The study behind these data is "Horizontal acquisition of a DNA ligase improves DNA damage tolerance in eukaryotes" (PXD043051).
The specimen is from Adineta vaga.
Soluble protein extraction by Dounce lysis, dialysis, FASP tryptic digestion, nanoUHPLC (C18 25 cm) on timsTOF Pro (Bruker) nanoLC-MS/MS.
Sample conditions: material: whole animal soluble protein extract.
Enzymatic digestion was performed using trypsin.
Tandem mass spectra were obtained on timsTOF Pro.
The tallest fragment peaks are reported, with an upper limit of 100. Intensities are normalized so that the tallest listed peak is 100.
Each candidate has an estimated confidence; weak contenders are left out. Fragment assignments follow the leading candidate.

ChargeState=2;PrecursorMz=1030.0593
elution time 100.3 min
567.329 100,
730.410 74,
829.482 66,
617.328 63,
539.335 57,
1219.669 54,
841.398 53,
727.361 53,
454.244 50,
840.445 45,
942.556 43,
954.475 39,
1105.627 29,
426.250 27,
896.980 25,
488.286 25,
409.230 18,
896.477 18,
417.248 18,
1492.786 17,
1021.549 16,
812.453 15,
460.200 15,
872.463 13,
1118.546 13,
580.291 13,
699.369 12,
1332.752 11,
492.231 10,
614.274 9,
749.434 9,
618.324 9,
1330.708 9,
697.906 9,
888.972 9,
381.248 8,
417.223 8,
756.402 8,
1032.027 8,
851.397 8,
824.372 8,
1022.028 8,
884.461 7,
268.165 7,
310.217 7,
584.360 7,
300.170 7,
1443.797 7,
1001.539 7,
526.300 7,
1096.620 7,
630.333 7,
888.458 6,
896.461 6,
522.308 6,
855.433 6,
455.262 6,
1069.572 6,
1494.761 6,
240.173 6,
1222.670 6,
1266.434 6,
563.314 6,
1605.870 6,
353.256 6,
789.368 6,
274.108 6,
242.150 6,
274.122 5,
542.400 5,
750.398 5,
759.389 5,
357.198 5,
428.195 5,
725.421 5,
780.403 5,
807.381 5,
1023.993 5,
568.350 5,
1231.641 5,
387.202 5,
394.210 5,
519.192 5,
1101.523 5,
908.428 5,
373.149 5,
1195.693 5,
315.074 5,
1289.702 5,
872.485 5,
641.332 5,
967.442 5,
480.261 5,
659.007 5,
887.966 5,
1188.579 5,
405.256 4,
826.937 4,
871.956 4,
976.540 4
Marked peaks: 567.33: b5, 730.41: y6, 829.48: y7, 617.33: y5, 539.34: a5, 1219.67: y10, 727.36: b6, 454.24: b4, 840.45: b7, 942.56: y8, 1105.63: y9, 426.25: a4, 896.98: y14 2+ iso1, 488.29: y4, 896.48: y14 2+, 417.25: y3, 1492.79: y12, 1021.55: parent-NH3 2+, 812.45: y7-NH3, 460.20: int WLC[+57.0215], 699.37: a6, 1332.75: y11, 268.17: b3, 300.17: int IW, 1001.54: y16 2+, 240.17: a3, 1605.87: y13, 274.12: int LC[+57.0215], 887.97: y14-NH3 2+
Possible identities:
1. GPIWLC[+57.0215]INYLVIEALER	high, 99%
Modifications: carbamidomethylation on C6; Formula: C96H151N23O25S; Theoretical neutral mass: 2058.0972 Da; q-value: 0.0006; Measured neutral mass: 2058.104 Da
Likely interfering peptide: LAQIC[+57.0215]GIQIVVQAEELEELINFYQNR (3+, m/z 1030.87): 417.22: y3, 841.40: y6, 884.46: b8, 954.48: y7, 1096.62: b10, 1195.69: b11